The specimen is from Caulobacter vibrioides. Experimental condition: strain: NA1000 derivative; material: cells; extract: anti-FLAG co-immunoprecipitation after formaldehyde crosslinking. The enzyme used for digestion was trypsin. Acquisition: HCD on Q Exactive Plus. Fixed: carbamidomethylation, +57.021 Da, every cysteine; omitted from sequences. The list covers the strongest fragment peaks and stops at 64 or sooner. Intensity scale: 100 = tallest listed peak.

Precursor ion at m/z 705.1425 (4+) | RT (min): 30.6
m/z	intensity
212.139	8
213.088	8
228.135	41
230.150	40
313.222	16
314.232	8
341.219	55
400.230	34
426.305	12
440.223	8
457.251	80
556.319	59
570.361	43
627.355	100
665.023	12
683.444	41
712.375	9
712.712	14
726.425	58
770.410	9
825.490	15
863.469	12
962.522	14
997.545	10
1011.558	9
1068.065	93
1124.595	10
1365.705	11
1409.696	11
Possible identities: {"TKGGIIIPDTAKEKPQEGEVVAVGPGAR": "strong, 90%"}
PTMs: none
Theoretical neutral mass: 2816.5396 Da
Share of listed intensity explained: 91%
Protein's organism: Caulobacter vibrioides
Measured neutral mass: 2816.541 Da
Order taken from the database: T1-K2, G3-I6, P8-K14, P15-E17, G18-E19, P25-R28
Annotation:
ion	m/z
y7	627.355
y21(2+)	1068.065
y5	457.251
y6	556.319
y8	726.425
internal GGII	341.219
b6	570.361
internal GGI	228.135
b7	683.444
b2	230.150
y4	400.230
y9	825.490
y21(3+) iso1	712.712
y26(3+)	863.469
b19(3+)	665.023
y14	1365.705
y22(2+)	1124.595
y11	1011.558
y21(3+)	712.375
y5-NH3	440.223
internal PD	213.088
b2-H2O	212.139